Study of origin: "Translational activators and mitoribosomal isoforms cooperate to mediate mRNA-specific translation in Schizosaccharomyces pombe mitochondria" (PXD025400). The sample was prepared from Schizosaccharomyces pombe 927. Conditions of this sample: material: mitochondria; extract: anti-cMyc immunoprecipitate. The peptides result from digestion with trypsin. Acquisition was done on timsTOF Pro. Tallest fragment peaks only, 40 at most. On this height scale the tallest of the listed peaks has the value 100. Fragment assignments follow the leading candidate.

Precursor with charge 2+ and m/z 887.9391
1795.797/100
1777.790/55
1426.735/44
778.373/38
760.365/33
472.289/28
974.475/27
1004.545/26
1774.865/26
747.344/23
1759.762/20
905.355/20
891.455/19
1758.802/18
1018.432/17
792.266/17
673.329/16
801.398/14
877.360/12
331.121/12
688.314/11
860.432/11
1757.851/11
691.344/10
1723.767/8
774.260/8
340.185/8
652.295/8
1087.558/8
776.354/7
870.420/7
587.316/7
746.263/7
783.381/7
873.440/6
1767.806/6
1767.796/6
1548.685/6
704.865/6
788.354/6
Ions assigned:
472.289 y4
587.316 y5
747.344 y6
860.432 y7
974.475 y8
1087.558 y9
1426.735 y12
688.314 b7
801.398 b8
704.865 y12-H2O^2
331.121 b4-H2O
783.381 b8-H2O
1774.865 precursor
340.185 PEL internal
Top candidate: SSSSPELINLC[Carbamidomethyl]DPSLR
Reliability: good
Also possible: none
Formula: C73H123N21O28S
Bonds covered: 7 of 15
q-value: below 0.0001
From protein: Putative anion/proton exchange transporter C19C7.11 (SPBC19C7.11, O60159)